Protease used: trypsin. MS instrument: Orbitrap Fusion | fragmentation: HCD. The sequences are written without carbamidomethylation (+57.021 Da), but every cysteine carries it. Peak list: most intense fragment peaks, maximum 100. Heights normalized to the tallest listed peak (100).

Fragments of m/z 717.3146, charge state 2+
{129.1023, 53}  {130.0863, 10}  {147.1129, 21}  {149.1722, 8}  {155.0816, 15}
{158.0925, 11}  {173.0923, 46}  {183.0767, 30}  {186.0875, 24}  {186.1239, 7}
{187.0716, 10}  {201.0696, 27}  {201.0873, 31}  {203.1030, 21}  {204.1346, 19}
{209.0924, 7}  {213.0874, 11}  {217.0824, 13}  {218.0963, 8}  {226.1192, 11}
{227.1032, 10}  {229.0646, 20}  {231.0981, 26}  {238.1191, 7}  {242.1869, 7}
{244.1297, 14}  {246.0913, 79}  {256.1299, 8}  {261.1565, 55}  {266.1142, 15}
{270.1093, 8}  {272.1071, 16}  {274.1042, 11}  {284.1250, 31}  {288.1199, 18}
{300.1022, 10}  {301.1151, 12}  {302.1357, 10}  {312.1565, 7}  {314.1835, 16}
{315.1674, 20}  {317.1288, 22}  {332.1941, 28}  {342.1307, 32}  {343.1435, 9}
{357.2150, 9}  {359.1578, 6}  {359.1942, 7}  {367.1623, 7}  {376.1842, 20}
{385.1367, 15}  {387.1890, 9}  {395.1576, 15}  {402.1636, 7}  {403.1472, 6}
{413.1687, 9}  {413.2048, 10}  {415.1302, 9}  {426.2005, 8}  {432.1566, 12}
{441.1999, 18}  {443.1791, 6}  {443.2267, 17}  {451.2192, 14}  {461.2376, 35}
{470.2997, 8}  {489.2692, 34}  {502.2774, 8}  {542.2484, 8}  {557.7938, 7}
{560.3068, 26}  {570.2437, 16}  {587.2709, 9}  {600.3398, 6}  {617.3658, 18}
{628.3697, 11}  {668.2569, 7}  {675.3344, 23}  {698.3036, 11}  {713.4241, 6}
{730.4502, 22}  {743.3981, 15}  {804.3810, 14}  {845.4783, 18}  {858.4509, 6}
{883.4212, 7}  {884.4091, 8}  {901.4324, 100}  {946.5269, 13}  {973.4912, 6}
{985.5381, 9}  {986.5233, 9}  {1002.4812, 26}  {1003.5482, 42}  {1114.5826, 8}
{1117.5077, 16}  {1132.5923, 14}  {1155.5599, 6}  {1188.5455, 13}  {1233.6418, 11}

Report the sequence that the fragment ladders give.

For precursor m/z 717.3146 and charge 2+: neutral mass 1432.615 Da.

y series | from C-terminus | start H2O + H+ (19.018):
y1 147.1129: +128.0951 = K
y2 204.1346: +57.0217 = G
y3 332.1941: +128.0595 = Q
y4 461.2376: +129.0435 = E
y5 560.3068: +99.0692 = V
y6 675.3344: +115.0276 = D
y7 804.3810: +129.0466 = E
y8 901.4324: +97.0514 = P
y9 1002.4812: +101.0488 = T
y10 1117.5077: +115.0265 = D
y11 1188.5455: +71.0378 = A
Remainder from the last y ion to MH+: 245.08 = possibly M + N

We read the b series from the N-terminus, starting from a proton (1.007):
b2 246.0913: +245.0840 = possibly M + N
b3 317.1288: +71.0375 = A
b4 432.1566: +115.0278 = D

From these steps alone: {245.0840}ADTPEDVEQGK.

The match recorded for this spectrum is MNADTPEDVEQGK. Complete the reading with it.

- MN: calculated 245.083, observed 245.0840
Calculated mass 1432.614 Da; observed 1432.615 Da.

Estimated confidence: confident
Assignments: y1-H2O at 129.1023; y1-NH3 at 130.0863; y1 at 147.1129; y2-H2O at 186.1239; y2 at 204.1346; a2 at 218.0963; b2-NH3 at 229.0646; b2 at 246.0913; int(ADT-H2O) at 270.1093; int(ADT) at 288.1199; b3-NH3 at 300.1022; int(NAD) at 301.1151; y3-H2O at 314.1835; y3-NH3 at 315.1674; b3 at 317.1288; y3 at 332.1941; int(PED) at 342.1307; int(NADT) at 402.1636; b4-NH3 at 415.1302; b4 at 432.1566; int(PEDV) at 441.1999; int(DTPE) at 443.1791; y4-H2O at 443.2267; y8^2 at 451.2192; y4 at 461.2376; y5 at 560.3068; int(PEDVE) at 570.2437; y6 at 675.3344; int(PEDVEQ) at 698.3036; y7 at 804.3810; y8-H2O at 883.4212; y8-NH3 at 884.4091; y8 at 901.4324; y9 at 1002.4812; y10 at 1117.5077; y11 at 1188.5455
Probably mixed in: EATEGTDLKLDNK, 2+, precursor 717.36. Ions: b2 at 201.0873; y2 at 261.1565; b3 at 302.1357; y3 at 376.1842; y4 at 489.2692; y5 at 617.3658; y6 at 730.4502; y7 at 845.4783; y8 at 946.5269; y9 at 1003.5482; y10 at 1132.5923; y11 at 1233.6418